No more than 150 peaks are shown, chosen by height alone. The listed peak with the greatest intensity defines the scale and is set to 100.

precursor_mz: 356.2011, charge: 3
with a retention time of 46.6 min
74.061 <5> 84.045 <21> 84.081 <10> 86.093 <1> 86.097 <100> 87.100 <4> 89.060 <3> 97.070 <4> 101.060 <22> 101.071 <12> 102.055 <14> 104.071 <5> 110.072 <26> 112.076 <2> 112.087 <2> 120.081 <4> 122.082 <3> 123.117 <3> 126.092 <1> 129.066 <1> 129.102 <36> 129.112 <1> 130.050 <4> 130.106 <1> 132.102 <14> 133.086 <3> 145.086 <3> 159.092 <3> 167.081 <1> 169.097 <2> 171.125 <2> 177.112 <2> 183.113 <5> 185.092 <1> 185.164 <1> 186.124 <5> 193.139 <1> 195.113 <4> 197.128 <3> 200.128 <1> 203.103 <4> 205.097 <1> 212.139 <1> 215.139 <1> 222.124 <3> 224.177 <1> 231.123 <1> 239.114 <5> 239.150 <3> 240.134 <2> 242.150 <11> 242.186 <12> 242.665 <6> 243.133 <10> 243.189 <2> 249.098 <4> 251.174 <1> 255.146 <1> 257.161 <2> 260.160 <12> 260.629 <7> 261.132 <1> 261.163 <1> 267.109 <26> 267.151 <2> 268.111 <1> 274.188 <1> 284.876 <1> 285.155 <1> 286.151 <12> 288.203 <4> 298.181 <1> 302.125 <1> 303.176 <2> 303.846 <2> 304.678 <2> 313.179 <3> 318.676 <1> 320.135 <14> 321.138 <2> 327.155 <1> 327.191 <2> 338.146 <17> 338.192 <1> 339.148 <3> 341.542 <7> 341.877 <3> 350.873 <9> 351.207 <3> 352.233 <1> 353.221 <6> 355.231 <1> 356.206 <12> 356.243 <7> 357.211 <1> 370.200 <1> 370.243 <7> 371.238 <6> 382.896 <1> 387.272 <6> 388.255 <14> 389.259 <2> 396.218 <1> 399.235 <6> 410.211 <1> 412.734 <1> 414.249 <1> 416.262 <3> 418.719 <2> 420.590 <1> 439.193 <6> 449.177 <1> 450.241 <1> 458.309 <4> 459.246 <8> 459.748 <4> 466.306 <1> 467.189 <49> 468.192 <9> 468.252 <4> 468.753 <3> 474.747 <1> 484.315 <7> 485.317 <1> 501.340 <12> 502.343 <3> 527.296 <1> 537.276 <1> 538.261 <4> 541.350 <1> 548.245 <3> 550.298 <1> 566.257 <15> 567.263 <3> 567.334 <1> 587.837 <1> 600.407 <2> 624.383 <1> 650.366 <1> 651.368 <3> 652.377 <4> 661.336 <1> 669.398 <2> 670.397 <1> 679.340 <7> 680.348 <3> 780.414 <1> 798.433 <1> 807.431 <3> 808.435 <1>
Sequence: HEAEVLKQL - 99%
Mods: none | Molecular formula: C47H79N13O15 | Monoisotopic mass: 1065.5819 Da | Error: -0.4 ppm | Matched intensity: 61% | Species: Homo sapiens | Order not fixed by the main ion series: H1-E2
What each peak is:
m/z 84.045: immonium E-H2O
m/z 84.081: immonium K-NH3
m/z 86.097: immonium L/I
m/z 87.100: immonium L/I M+1
m/z 101.071: immonium Q
m/z 102.055: immonium E
m/z 110.072: immonium H
m/z 132.102: y1
m/z 239.114: a2
m/z 242.150: y2-H2O
m/z 242.186: internal LK
m/z 243.133: y2-NH3
m/z 243.189: internal LK M+1
m/z 249.098: b2-H2O
m/z 251.174: y4++
m/z 257.161: internal KQ
m/z 260.160: y2
m/z 261.163: y2 M+1
m/z 267.109: b2
m/z 268.111: b2 M+1
m/z 320.135: b3-H2O
m/z 321.138: b3-H2O M+1
m/z 338.146: b3
m/z 339.148: b3 M+1
m/z 370.243: y3-H2O
m/z 388.255: y3
m/z 389.259: y3 M+1
m/z 439.193: a4
m/z 449.177: b4-H2O
m/z 459.246: b8-H2O++
m/z 459.748: b8-H2O++ M+1
m/z 467.189: b4
m/z 468.192: b4 M+1
m/z 468.252: b8++
m/z 468.753: b8++ M+1
m/z 484.315: y4-NH3
m/z 485.317: y4-NH3 M+1
m/z 501.340: y4
m/z 502.343: y4 M+1
m/z 538.261: a5
m/z 548.245: b5-H2O
m/z 566.257: b5
m/z 567.263: b5 M+1
m/z 600.407: y5
m/z 661.336: b6-H2O
m/z 679.340: b6
m/z 680.348: b6 M+1
m/z 807.431: b7
m/z 808.435: b7 M+1

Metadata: Organism of origin: Homo sapiens. The analysis was done without digesting the sample with a protease. Instrument: Q Exactive, HCD.